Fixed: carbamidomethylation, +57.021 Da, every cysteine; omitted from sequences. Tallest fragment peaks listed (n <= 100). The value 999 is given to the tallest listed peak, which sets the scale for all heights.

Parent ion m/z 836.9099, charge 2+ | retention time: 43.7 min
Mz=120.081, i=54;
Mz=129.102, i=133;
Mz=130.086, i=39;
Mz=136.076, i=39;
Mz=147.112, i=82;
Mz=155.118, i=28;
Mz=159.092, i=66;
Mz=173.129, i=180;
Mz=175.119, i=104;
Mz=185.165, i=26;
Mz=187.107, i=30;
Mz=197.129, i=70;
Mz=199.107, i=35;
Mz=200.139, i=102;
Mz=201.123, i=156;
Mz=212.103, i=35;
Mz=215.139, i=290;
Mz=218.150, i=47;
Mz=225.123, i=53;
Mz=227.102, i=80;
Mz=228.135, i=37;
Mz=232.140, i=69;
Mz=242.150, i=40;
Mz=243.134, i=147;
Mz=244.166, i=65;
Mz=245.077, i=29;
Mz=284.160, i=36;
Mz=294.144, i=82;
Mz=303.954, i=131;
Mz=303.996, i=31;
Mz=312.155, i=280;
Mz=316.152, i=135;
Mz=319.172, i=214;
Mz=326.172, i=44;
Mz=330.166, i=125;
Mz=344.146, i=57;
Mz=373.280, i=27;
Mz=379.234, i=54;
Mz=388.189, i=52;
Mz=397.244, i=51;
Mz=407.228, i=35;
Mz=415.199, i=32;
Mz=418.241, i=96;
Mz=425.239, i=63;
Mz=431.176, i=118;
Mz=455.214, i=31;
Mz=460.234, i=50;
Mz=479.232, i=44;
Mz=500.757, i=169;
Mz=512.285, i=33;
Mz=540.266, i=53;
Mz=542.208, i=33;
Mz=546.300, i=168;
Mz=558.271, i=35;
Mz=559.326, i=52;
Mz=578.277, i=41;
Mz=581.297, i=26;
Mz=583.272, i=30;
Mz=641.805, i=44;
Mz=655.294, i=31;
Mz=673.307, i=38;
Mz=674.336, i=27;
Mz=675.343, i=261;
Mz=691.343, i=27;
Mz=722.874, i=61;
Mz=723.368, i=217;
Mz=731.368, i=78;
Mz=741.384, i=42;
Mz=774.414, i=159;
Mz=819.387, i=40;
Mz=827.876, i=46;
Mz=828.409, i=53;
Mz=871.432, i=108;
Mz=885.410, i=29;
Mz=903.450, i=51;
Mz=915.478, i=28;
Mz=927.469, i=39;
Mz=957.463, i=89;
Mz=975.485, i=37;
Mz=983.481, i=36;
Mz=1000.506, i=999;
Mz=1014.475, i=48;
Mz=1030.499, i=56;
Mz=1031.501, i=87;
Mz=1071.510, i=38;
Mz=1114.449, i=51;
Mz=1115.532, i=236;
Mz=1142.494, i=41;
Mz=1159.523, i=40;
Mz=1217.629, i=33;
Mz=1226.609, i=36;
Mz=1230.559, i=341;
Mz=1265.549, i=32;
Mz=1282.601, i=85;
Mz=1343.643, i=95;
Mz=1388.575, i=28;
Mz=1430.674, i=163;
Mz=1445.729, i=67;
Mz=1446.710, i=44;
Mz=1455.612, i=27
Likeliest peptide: ELSLDDPEVEQVSGR 0.99
PTMs: none
Calculated mass: 1671.7952 Da
Intensity explained: 62%
Measured neutral mass: 1671.805 Da
Ion assignments:
173.129	int. LS-CO
175.119	y1
187.107	int. VS
199.107	int. PE-CO
200.139	int. QV-CO
201.123	int. LS
215.139	a2
225.123	b2-H2O
227.102	int. PE
228.135	int. QV
232.140	y2
243.134	b2
312.155	b3-H2O
316.152	int. SLD
319.172	y3
326.172	int. PEV
330.166	b3
344.146	int. LDD
418.241	y4
425.239	b4-H2O
431.176	int. SLDD
455.214	int. PEVE
500.757	y9++
540.266	b5-H2O
546.300	y5
558.271	b5
583.272	int. PEVEQ
655.294	b6-H2O
673.307	b6
675.343	y6
774.414	y7
903.450	y8
983.481	y9-NH3
1000.506	y9
1115.532	y10
1230.559	y11
1343.643	y12
1430.674	y13

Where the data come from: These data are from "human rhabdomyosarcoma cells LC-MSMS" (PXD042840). The biological source of the sample is Homo sapiens. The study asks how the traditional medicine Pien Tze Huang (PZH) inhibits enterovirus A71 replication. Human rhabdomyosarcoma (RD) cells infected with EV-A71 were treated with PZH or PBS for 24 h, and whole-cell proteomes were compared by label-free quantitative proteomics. Sample conditions: run type: blank. Proteolysis was carried out with trypsin. Instrument: Q Exactive HF, HCD.